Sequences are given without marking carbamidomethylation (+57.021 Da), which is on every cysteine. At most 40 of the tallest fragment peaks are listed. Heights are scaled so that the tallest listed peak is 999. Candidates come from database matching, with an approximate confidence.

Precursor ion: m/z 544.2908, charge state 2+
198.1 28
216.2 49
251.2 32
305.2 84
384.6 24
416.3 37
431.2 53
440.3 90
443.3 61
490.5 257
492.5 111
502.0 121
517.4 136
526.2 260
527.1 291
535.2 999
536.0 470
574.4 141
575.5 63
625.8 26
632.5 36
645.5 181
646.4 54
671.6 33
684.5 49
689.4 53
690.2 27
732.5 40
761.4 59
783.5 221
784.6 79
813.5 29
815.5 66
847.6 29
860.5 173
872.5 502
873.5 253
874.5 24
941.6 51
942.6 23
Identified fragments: 216.2: b2, 305.2: y3, 443.3: b5, 517.4: y5, 535.2: prec-H2O²⁺, 574.4: y6, 575.5: y6 isotope, 645.5: y7, 646.4: y7 isotope, 783.5: b9, 784.6: b9 isotope, 815.5: y9, 872.5: y10, 873.5: y10 isotope, 941.6: b11, 942.6: b11 isotope
Best candidate: SKGGLAGPDGTK
Match confidence: confident, 99%
Mods: none
Matched intensity: 56%
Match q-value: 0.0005
Species: Homo sapiens
Observed mass: 1086.567 Da
Order not shown by the fragments: S1-K2, G4-L5, P8-D9, G10-T11

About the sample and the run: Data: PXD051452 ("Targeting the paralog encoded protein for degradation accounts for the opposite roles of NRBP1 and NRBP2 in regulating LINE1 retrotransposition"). Sample: Homo sapiens. Peptides were produced with trypsin as the protease. The fragment scans are low resolution (about ±0.5 m/z).